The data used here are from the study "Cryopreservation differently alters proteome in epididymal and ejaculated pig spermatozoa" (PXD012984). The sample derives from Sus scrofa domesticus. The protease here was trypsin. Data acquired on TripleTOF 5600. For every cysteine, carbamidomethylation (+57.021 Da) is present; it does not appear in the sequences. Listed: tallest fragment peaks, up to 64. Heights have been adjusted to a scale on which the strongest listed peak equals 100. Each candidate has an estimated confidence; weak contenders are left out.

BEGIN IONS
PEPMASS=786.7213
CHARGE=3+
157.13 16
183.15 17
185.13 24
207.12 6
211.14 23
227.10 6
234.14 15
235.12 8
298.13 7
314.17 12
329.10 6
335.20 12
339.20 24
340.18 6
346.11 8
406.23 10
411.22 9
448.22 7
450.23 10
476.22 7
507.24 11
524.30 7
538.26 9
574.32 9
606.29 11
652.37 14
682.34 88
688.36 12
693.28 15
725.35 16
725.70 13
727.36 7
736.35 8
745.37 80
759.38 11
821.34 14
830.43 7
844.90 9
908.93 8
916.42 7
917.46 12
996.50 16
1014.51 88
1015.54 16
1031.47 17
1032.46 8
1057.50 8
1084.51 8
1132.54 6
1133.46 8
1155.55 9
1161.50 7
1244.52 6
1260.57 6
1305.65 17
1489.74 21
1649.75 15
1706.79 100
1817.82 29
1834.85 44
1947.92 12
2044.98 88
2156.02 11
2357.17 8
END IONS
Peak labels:
234.14,y2
335.20,y3
406.23,y4
574.32,y6
688.36,y8
830.43,y10
917.46,y11
1014.51,y12
1305.65,y15
1489.74,y17
745.37,y17^2
1649.75,y18
1706.79,y19
1834.85,y20
1947.92,y21
2044.98,y22
682.34,y22^3
725.35,y23^3
185.13,b2
314.17,b3
411.22,b4
652.37,b6
450.23,y11-H2O^2
996.50,y12-H2O
844.90,y19-H2O^2
1817.82,y20-NH3
908.93,y20-H2O^2
2156.02,y23-H2O
157.13,a2
183.15,int PL-CO
211.14,int PL
340.18,int EPL
346.11,int QGC
476.22,int PSGPH
Best hit: LAEPLQGCPSGPHPSAAGGPAATSK
Posterior probability: 0.99
Chemical formula: C100H160N30O34S | Cleavages seen: 16 of 24 | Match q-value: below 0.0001 | Measured neutral mass: 2357.142 Da | Stretches of unproven order: L1-A2, P9-S10, G11-H13, P20-A21, S24-K25